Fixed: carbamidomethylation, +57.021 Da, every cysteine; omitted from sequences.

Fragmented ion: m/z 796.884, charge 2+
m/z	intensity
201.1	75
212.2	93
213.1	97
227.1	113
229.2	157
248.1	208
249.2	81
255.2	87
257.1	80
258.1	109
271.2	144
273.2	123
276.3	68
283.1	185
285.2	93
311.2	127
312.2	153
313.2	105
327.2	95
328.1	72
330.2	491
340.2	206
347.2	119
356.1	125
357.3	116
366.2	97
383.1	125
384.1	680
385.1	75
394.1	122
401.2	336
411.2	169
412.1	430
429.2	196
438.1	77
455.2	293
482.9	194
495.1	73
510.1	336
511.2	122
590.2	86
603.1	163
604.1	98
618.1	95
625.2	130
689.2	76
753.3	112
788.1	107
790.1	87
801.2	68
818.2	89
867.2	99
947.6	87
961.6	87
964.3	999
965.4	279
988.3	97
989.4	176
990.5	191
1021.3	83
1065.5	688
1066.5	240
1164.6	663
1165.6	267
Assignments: 276.3 is y2 | 347.2 is y3 | 510.1 is y4 | 625.2 is y5 | 753.3 is y6 | 867.2 is y7 | 964.3 is y8 | 482.9 is y8^2 | 1065.5 is y9 | 1164.6 is y10 | 273.2 is b3 | 330.2 is b4 | 429.2 is b5 | 258.1 is y2-H2O | 255.2 is b3-H2O | 312.2 is b4-H2O | 411.2 is b5-H2O | 412.1 is b5-NH3 | 401.2 is a5 | 788.1 is parent-H2O^2 | 965.4 is y8 13C | 1165.6 is y10 13C
Match: TGNGVVTPNQDYAEK
P(correct): 99%
Elemental formula: C67H105N19O26
Share of listed intensity explained: 53%
Backbone bonds with an ion: 11 of 14
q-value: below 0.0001
Protein's organism: Bacillus subtilis
Stretches of unproven order: T1-N3, E14-K15

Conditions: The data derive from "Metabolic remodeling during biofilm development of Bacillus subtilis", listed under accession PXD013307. Organism(s): Bacillus subtilis subsp. subtilis NCIB 3610 = ATCC 6051 = DSM 10. Conditions of this sample: strain: NCIB 3610; material: pellicle biofilm cells; time: 32 h. The digest was prepared with trypsin. Fragmentation mode: HCD. The fragment scans are low resolution (about ±0.5 m/z).